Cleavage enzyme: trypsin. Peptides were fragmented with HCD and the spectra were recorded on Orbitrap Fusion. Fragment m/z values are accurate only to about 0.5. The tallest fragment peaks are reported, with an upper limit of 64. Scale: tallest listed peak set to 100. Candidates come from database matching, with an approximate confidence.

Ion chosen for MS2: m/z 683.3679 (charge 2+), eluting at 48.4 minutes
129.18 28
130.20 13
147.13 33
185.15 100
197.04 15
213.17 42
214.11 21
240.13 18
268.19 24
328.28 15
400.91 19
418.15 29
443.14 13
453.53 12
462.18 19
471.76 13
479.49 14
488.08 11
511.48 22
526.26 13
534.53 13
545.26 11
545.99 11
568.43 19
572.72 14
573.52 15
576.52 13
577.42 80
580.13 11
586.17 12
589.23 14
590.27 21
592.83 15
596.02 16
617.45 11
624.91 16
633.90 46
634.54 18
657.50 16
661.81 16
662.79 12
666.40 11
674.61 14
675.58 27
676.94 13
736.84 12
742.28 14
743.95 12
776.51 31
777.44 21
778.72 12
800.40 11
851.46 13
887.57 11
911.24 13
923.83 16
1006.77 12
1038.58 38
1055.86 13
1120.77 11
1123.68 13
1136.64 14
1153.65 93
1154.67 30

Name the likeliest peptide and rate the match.
VLDDFTKETGIK (prob. 99%)

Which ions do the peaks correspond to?
185.15 (a2+); 1153.65 (y10+); 577.42 (y10++); 633.90 (y11++); 213.17 (b2+); 1038.58 (y9+); 147.13 (y1+); 776.51 (y7+); 1154.67 (y10+ 13C); 418.15 (y4+); 129.18 (y1-H2O+); 590.27 (b5+); 328.28 (b3+); 674.61 (p-H2O++); 443.14 (b4+)